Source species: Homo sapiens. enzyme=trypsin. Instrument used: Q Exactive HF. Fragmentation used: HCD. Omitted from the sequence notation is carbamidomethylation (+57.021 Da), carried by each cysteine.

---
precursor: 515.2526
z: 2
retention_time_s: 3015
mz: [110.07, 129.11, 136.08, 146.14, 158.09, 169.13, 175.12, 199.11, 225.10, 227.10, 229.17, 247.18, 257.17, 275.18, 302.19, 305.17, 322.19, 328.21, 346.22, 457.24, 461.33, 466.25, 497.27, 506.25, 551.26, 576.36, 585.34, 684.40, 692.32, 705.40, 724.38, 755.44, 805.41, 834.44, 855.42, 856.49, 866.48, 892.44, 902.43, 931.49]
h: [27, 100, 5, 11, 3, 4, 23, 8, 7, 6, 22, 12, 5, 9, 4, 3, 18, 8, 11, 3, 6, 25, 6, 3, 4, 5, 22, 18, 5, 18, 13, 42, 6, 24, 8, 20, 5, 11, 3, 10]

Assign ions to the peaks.
175.12 = y1, 692.32 = y6, 805.41 = y7, 892.44 = y8, 225.10 = b2, 158.09 = y1-NH3, 506.25 = prec-H2O²⁺, 110.07 = imm. H

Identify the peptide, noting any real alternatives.
HSISMPAMR (0.99)

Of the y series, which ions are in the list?
y1, y6, y7 and y8.

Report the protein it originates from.
Tumor protein D53 (TPD52L1, Q16890), residues 134 to 142; the same sequence is also encoded elsewhere (other genes: 2).

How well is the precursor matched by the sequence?
Using the theoretical m/z of 515.2521, one obtains an error of +1.1 ppm.

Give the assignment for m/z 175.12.
The ion y1 accounts for m/z 175.12: the last residue (R), charge 1+.